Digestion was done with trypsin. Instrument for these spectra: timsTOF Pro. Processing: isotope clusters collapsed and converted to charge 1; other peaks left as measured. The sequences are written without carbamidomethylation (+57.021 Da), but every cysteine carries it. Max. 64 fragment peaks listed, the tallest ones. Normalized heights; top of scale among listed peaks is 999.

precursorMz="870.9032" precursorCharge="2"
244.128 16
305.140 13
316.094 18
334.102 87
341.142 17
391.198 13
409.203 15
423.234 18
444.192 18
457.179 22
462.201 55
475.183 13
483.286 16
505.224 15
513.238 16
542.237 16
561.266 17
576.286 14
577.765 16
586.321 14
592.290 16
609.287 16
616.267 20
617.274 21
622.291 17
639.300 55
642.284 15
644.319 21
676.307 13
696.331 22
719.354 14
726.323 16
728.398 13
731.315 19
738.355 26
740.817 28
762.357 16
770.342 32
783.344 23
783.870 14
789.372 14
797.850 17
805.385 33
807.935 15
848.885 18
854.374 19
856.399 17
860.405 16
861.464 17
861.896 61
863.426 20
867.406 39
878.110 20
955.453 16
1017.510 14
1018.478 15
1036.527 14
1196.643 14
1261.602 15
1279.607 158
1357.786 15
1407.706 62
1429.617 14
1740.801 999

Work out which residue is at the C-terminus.
That is lysine (K).

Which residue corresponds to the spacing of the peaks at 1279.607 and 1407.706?
The observed gap, 128.099, agrees with the residue mass of lysine (K), 128.095.

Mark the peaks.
{"244.13": "y2-H2O", "316.09": "b3-H2O", "334.10": "b3", "391.20": "y3-H2O", "409.20": "y3", "444.19": "b4-H2O", "462.20": "b4", "542.24": "b5-NH3", "616.27": "b11²⁺", "639.30": "y5", "738.36": "y6", "770.34": "b7-NH3", "797.85": "b14²⁺", "805.39": "y14²⁺", "856.40": "b8-H2O", "861.90": "precursor-H2O²⁺", "867.41": "y7", "1261.60": "y11-H2O", "1279.61": "y11", "1407.71": "y12", "1740.80": "precursor"}

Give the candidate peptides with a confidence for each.
MSDKPDLSEVETFDK, firm

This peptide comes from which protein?
Thymosin beta 15b like (Tmsb15l, Q8C0W0), residues 1 to 15; it is shared, with other genes numbering 2.